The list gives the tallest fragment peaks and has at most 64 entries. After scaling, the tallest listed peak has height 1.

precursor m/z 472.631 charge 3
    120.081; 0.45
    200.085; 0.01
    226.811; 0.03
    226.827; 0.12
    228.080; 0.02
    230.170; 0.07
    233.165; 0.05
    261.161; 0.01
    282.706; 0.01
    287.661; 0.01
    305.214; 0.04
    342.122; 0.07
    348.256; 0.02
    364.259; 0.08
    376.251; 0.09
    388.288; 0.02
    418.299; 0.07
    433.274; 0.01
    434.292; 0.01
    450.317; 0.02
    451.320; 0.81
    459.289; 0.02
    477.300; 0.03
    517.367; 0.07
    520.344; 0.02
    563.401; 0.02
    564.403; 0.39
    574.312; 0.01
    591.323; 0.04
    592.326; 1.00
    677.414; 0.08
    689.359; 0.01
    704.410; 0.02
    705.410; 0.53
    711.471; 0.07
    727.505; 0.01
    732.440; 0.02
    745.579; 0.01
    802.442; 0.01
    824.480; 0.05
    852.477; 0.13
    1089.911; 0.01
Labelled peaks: 451.320 [y1+] | 564.403 [y2+] | 282.706 [y2++] | 711.471 [y3+] | 376.251 [b1+] | 477.300 [b2+] | 592.326 [b3+] | 705.410 [b4+] | 852.477 [b5+] | 434.292 [y1-NH3+] | 459.289 [b2-H2O+] | 574.312 [b3-H2O+] | 348.256 [a1+] | 677.414 [a4+] | 824.480 [a5+] | 233.165 [LF-CO internal] | 261.161 [LF internal] | 120.081 [Imm-F] | 305.214 [intact tag]
Plausible peptides:
* (+304.21)-ATDLFLK(+304.21)	0.98
PTMs: a TMTpro tag on the N-terminus and a TMTpro tag on K7 | Formula: C54[13C]14H112N10[15N]4O17 | Monoisotopic mass: 1414.8681 Da | Intensity explained: 83% | Bonds covered: 6 of 6 | From protein: Cell filamentation protein (fic, Q6MMC9) | Order not fixed by the main ion series: none

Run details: Digested with trypsin. Measurements were performed with Orbitrap Fusion Lumos as the instrument.